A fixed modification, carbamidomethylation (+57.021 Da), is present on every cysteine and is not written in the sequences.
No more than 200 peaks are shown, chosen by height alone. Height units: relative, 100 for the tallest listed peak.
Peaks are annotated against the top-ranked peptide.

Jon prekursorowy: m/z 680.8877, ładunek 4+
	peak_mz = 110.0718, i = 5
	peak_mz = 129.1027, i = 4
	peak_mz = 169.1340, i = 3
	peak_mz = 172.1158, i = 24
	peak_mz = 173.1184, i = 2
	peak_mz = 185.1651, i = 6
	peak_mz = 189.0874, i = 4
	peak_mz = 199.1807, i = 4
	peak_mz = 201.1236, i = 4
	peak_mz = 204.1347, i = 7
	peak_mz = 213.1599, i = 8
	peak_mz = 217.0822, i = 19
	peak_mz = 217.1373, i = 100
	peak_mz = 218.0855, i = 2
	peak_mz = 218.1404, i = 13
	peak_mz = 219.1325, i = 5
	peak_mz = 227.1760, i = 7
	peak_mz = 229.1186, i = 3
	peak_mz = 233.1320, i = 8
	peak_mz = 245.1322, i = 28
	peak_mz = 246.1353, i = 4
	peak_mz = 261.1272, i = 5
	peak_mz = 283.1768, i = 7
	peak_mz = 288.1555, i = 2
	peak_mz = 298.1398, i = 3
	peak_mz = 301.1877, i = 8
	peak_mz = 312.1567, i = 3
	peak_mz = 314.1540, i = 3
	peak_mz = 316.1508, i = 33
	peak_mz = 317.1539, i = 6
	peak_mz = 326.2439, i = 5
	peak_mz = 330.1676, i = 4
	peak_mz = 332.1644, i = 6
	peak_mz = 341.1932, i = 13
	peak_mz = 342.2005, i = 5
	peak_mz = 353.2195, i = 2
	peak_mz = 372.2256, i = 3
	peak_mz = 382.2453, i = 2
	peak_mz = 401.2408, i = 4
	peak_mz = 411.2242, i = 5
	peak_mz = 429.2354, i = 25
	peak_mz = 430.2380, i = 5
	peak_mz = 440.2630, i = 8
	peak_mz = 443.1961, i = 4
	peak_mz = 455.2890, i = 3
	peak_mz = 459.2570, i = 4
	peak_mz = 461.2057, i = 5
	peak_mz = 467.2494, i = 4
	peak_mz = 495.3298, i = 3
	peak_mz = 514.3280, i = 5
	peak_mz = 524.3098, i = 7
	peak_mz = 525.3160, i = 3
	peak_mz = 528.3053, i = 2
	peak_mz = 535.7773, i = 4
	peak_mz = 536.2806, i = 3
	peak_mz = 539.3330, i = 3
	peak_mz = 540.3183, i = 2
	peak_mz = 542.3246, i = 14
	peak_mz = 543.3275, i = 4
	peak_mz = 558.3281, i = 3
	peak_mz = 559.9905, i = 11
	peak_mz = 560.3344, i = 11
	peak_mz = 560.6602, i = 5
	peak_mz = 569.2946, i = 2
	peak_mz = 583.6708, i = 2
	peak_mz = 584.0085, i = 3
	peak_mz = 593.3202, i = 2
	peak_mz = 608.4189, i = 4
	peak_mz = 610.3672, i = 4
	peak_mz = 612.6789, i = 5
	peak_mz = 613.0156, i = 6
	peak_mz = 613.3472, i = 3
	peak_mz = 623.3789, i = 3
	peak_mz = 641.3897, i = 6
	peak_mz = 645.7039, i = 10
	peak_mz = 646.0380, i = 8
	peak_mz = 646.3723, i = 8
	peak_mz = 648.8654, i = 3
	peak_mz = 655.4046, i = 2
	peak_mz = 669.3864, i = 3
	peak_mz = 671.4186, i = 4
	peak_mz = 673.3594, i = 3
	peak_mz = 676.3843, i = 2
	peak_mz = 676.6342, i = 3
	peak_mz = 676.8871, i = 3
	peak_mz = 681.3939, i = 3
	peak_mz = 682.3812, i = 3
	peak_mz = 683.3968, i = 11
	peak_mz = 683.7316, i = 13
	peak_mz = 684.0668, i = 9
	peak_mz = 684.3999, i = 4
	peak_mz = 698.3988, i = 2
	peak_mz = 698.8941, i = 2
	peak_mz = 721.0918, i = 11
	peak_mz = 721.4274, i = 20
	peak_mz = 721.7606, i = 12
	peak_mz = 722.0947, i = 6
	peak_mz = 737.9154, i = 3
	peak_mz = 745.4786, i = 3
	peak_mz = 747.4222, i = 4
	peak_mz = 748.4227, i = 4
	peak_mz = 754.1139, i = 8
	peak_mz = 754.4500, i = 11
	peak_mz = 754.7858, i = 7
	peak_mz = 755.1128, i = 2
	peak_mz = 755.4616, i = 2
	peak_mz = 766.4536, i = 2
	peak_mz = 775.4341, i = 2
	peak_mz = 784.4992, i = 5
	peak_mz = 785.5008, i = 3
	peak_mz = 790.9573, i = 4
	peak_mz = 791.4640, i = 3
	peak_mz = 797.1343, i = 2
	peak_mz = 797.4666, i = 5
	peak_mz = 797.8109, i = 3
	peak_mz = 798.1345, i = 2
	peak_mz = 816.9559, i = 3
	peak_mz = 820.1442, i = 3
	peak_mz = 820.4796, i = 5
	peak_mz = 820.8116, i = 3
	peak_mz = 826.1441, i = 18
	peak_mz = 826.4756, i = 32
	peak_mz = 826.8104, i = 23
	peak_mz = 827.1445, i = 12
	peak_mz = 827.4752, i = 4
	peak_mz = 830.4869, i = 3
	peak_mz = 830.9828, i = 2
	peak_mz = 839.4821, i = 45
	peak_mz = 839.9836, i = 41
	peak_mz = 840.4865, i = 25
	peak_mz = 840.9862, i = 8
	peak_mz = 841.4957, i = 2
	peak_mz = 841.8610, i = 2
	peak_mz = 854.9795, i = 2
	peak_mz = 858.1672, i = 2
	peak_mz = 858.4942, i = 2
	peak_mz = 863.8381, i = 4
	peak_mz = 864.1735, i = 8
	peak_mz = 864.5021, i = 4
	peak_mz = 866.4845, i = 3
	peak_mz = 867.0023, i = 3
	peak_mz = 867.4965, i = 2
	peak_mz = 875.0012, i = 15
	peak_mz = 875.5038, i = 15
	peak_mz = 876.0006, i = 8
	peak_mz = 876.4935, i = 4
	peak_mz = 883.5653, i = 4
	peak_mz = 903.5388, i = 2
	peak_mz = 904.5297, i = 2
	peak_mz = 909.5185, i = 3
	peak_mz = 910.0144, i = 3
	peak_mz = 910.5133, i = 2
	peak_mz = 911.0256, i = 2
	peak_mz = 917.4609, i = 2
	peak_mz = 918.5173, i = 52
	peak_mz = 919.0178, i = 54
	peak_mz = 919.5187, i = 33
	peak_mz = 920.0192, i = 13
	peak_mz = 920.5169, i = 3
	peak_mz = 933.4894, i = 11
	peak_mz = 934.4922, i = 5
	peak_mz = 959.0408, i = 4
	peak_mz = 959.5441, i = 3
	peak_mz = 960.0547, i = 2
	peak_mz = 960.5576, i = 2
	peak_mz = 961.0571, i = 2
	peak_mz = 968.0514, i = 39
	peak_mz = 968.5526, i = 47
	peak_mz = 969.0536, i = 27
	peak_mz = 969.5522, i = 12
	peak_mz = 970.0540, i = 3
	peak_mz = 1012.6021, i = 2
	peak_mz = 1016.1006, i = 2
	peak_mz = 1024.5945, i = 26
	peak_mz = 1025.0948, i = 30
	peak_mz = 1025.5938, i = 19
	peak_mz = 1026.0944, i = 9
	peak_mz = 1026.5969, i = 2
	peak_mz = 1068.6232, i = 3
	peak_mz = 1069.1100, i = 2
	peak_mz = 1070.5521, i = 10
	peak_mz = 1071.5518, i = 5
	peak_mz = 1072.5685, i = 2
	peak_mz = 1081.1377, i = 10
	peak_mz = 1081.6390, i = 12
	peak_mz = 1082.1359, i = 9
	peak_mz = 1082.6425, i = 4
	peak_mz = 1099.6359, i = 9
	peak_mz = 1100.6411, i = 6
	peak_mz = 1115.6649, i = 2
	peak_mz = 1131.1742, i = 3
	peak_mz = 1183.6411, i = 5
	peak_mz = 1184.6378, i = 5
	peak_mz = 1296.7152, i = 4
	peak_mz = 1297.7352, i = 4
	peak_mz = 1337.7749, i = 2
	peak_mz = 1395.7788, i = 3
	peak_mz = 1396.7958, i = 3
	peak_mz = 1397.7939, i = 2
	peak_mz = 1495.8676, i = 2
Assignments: 217.1373 a2, 919.0178 y18^2 iso1, 918.5173 y18^2, 968.5526 y19^2 iso1, 839.4821 y16^2, 839.9836 y16^2 iso1, 968.0514 y19^2, 316.1508 int(SEV), 919.5187 y18^2 iso2, 826.4756 y24^3 iso1, 1025.0948 y20^2 iso1, 245.1322 b2, 969.0536 y19^2 iso2, 1024.5945 y20^2, 840.4865 y16^2 iso2, 429.2354 int(LSEV), 826.8104 y24^3 iso2, 721.4274 y21^3 iso1, 217.0822 int(SE), 1025.5938 y20^2 iso2, 826.1441 y24^3, 875.5038 y17^2 iso1, 875.0012 y17^2, 218.1404 a2 iso1, 341.1932 y3, 683.7316 y20^3 iso1, 920.0192 y18^2 iso3, 827.1445 y24^3 iso3, 1081.6390 y21^2 iso1, 721.7606 y21^3 iso2, 969.5522 y19^2 iso3, 721.0918 y21^3, 559.9905 y16^3, 754.4500 y22^3 iso1, 933.4894 y9, 683.3968 y20^3, 645.7039 y19^3, 1070.5521 y10, 1081.1377 y21^2, 1082.1359 y21^2 iso2, 684.0668 y20^3 iso2, 1026.0944 y20^2 iso3, 646.0380 y19^3 iso1, 876.0006 y17^2 iso2, 864.1735 y25^3 iso1, 754.1139 y22^3, 440.2630 y4, 840.9862 y16^2 iso3, 646.3723 y19^3 iso2, 213.1599 int(VL), 754.7858 y22^3 iso2, 283.1768 int(PGK), 227.1760 int(LL), 204.1347 y2, 332.1644 b3, 722.0947 y21^3 iso3, 185.1651 int(VL-CO), 317.1539 int(SEV) iso1, 613.0156 y18^3 iso1, 934.4922 y9 iso1, 326.2439 int(VLL), 797.4666 y23^3 iso1, 461.2057 b4, 342.2005 int(EVL), 110.0718 H immonium, 430.2380 int(LSEV) iso1, 1183.6411 y11, 1071.5518 y10 iso1, 1184.6378 y11 iso1, 612.6789 y18^3, 199.1807 int(LL-CO), 201.1236 int(LS), 443.1961 b4-H2O, 1082.6425 y21^2 iso3, 863.8381 y25^3, 864.5021 y25^3 iso2, 610.3672 y6, 684.3999 y20^3 iso3, 330.1676 int(LSE), 1296.7152 y12, 246.1353 b2 iso1, 189.0874 int(SE-CO), 535.7773 y10^2, 129.1027 y1-H2O, 747.4222 y7, 959.0408 y19-H2O^2, 790.9573 y15^2, 467.2494 y9^2, 959.5441 y19-H2O^2 iso1, 909.5185 y18-H2O^2, 613.3472 y18^3 iso2, 673.3594 b6, 495.3298 int(PGKVI), 910.0144 y18-H2O^2 iso1, 298.1398 int(SEV-H2O), 229.1186 int(EV), 676.6342 precursor-NH3^4, 791.4640 y15^2 iso1, 830.4869 y16-H2O^2, 648.8654 y12^2, 866.4845 y17-NH3^2, 539.3330 y5, 536.2806 y10^2 iso1, 1395.7788 y13, 312.1567 int(LSE-H2O), 676.8871 precursor-NH3^4 iso1, 584.0085 y17^3 iso1, 455.2890 int(EVLL), 314.1540 b3-H2O, 698.8941 y13^2 iso1, 583.6708 y17^3, 797.1343 y23^3, 698.3988 y13^2, 382.2453 int(PGKV), 910.5133 y18-H2O^2 iso2, 830.9828 y16-H2O^2 iso1, 218.0855 int(SE) iso1, 676.3843 precursor-H2O^4
Peptide candidates:
1) MLSEVLLVSAPGKVILHGEHAVVHGK	confident, 99%
Mods: none; Theoretical neutral mass: 2719.5207 Da; Precursor error: +0.4 ppm; Taxon: Homo sapiens; Neutral mass: 2719.522 Da; Stretches of unproven order: G12-K13, G18-E19, G25-K26

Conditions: In terms of species, the sample is from Homo sapiens. Protein digestion was performed with trypsin. Fragmentation | HCD.